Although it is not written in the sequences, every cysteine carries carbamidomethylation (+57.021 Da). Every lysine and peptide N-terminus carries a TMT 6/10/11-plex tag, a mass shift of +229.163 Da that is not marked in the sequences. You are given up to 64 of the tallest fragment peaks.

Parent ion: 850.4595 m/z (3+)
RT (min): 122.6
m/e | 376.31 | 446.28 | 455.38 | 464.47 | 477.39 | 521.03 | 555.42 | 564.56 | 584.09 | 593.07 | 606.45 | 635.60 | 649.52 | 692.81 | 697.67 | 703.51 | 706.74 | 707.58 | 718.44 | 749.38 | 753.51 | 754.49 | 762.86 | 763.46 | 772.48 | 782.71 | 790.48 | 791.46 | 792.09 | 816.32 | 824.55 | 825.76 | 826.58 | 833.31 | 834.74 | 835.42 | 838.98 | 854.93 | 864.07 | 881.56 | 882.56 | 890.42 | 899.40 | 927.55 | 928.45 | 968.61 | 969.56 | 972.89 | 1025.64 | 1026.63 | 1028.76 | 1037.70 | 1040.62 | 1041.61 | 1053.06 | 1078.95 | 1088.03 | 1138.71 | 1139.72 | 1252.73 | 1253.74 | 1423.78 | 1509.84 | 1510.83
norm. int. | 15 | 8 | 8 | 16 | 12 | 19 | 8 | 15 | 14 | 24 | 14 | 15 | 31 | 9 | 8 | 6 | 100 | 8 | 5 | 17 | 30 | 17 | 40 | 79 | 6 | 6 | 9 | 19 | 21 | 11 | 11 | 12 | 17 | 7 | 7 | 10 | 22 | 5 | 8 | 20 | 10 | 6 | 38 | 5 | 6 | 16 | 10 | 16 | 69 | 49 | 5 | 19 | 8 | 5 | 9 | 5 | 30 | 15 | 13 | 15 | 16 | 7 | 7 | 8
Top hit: TDASVSHLSGLNIGSGAFETK
ID confidence: 0.99
Modifications: only the fixed ones | Calculated monoisotopic mass: 2548.3539 Da | Precursor mass error: +1.1 ppm | Backbone bonds with an ion: 17 of 20 | Protein's organism: Homo sapiens | Observed mass: 2548.357 Da | Residues whose order the peaks leave open: T1-D2, A3-V5
Fragment assignments: 706.74 is b12²⁺; 1025.64 is y8; 1026.63 is y8+i; 762.86 is b13²⁺; 899.40 is b17²⁺; 649.52 is b11²⁺; 753.51 is y4; 1088.03 is b20²⁺; 593.07 is b10²⁺; 881.56 is y6; 791.46 is b14²⁺; 521.03 is b8²⁺; 754.49 is y4+i; 968.61 is y7; 464.47 is b7²⁺; 972.89 is b18²⁺; 1252.73 is y10; 1138.71 is y9; 376.31 is y1; 564.56 is b9²⁺; 606.45 is y3; 584.09 is b10-H2O²⁺; 1139.72 is y9+i; 477.39 is y2; 824.55 is y5; 835.42 is b15²⁺; 882.56 is y6+i; 969.56 is y7+i; 790.48 is b6; 1053.06 is y19²⁺; 1510.83 is y13+i; 1040.62 is b8; 446.28 is b2; 697.67 is b12-H2O²⁺; 1509.84 is y13; 703.51 is b5; 772.48 is b6-H2O; 782.71 is b14-H2O²⁺; 927.55 is b7; 1041.61 is b8+i

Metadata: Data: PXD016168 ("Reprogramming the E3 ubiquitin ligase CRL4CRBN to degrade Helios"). The biological source of the sample is Homo sapiens. Recorded for this sample: run type: fraction series; strain: Jurkat; material: cells; health: T-cell acute lymphoblastic leukemia cell line; time: 4 hours; tmt channels: vehicle (DMSO) x3, ALV1 1 µM, ALV2 1 µM; fraction: 15. Enzymatic digestion was performed using trypsin. Instrument: Orbitrap Fusion Lumos; fragmentation: CID. Fragment m/z values are accurate only to about 0.5.